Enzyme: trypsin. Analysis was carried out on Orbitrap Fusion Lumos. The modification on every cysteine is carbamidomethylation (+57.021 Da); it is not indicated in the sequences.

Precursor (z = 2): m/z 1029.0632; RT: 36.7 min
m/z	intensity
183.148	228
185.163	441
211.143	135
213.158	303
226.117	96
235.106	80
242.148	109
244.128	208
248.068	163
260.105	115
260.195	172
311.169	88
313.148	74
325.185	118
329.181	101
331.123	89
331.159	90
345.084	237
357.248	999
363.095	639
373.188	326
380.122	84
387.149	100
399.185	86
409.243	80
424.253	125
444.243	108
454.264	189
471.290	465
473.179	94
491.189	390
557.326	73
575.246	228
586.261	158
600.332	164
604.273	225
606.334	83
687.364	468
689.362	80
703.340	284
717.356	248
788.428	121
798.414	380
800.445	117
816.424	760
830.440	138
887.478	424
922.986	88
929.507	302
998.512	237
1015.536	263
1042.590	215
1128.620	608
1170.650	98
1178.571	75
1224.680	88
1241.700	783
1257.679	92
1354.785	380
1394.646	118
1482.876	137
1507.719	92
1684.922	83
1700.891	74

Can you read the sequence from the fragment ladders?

Precursor m/z = 1029.0632, charge = 2+, neutral mass = 2056.112 Da.

y series | from C-terminus | start H2O + H+ (19.018):
y2 260.195: +241.177 = possibly K + L/I (order not shown)
y3 357.248: +97.053 = P
y4 471.290: +114.042 = N
y5 600.332: +129.042 = E
y6 687.364: +87.032 = S
y7 800.445: +113.081 = L/I
y8 887.478: +87.033 = S
y9 1015.536: +128.058 = Q
y10 1128.620: +113.084 = L/I
y11 1241.700: +113.080 = L/I
y12 1354.785: +113.085 = L/I
y13 1482.876: +128.091 = K
Taking the last y ion from MH+ leaves 574.24 = a stretch that the mass alone does not identify

From a start of one proton (1.007), the b ions read from the N-terminal end:
b2 213.158: +212.151 = possibly L/I + V (order not shown)
b3 373.188: +160.030 = C(+57.02)
b5 575.246: +202.058 = possibly A + M, or D + S (order not shown)
b6 703.340: +128.094 = K
b7 816.424: +113.084 = L/I
b8 929.507: +113.083 = L/I
b9 1042.590: +113.083 = L/I
b10 1170.650: +128.060 = Q
b11 1257.679: +87.029 = S
b ion 1700.891: +443.212 = a stretch that the mass alone does not identify
Spacing between the final b ion and MH+ minus water: 338.22 = a stretch that the mass alone does not identify

These singly charged ions give only part of the sequence: [212.151]C[202.058]KLLLQSLSENP[241.177]. Read L as L or I.

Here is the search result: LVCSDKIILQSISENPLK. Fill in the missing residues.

LV weighs 212.152, for the gap of 212.151.
SD weighs 202.059, for the gap of 202.058.
LK weighs 241.179, for the gap of 241.177.
Whole peptide: calculated 2056.124 Da, measured 2056.112.

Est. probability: 99%
Ion assignments:
183.148	internal-PL-CO
185.163	a2
211.143	internal-PL
213.158	b2
242.148	internal-LQ
244.128	internal-DK
248.068	internal-CS
260.105	internal-VC
260.195	y2
311.169	internal-LQS-H2O
313.148	internal-SDK-H2O
325.185	internal-NPL
329.181	internal-LQS
331.123	internal-SEN
331.159	internal-SDK
345.084	internal-CSD-H2O
357.248	y3
363.095	internal-CSD
373.188	b3
444.243	internal-SDKI
454.264	y4-NH3
471.290	y4
491.189	internal-CSDK
575.246	b5
600.332	y5
687.364	y6
703.340	b6
788.428	a7
798.414	b7-H2O
800.445	y7
816.424	b7
887.478	y8
922.986	y16^2
929.507	b8
998.512	y9-NH3
1015.536	y9
1042.590	b9
1128.620	y10
1170.650	b10
1224.680	y11-NH3
1241.700	y11
1257.679	b11
1354.785	y12
1482.876	y13
1700.891	b15